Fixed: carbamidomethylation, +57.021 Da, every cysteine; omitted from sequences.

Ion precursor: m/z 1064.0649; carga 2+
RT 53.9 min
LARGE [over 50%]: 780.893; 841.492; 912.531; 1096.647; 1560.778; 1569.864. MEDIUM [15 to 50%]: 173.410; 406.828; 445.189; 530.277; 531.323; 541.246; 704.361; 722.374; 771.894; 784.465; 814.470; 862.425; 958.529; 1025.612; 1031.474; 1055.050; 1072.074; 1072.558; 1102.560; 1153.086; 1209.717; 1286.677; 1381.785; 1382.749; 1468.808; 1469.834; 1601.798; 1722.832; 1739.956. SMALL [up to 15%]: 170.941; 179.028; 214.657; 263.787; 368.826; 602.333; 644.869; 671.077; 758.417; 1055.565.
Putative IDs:
- CNIGITSGDIALAGGPVGIVSR, confident
Modified residues: only the fixed ones | Molecular formula: C90H155N27O30S | Calculated monoisotopic mass: 2126.1154 Da | Precursor mass error: -0.1 ppm | Intensity explained: 48% | Bonds covered: 12 of 21 | Taxon: Ferrimicrobium acidiphilum | Order taken from the database: C1-I3, G8-D9, G15-V17, G18-R22
Fragment matches:
y5	531.323
y8	784.465
y9	841.492
y10	912.531
y11	1025.612
y12	1096.647
y13	1209.717
y15	1381.785
y16	1468.808
y17	1569.864
y19	1739.956
b4	445.189
b10	1031.474
b5-NH3	541.246
prec-H2O++	1055.050
prec-NH3++	1055.565

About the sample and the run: The material is from Ferrimicrobium acidiphilum DSM 19497. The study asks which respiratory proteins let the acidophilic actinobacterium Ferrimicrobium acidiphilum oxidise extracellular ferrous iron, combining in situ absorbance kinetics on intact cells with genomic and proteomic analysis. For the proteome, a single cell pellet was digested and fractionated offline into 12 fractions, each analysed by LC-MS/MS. Digestion was done with trypsin. Peptides were fragmented with HCD and the spectra were recorded on Orbitrap Fusion.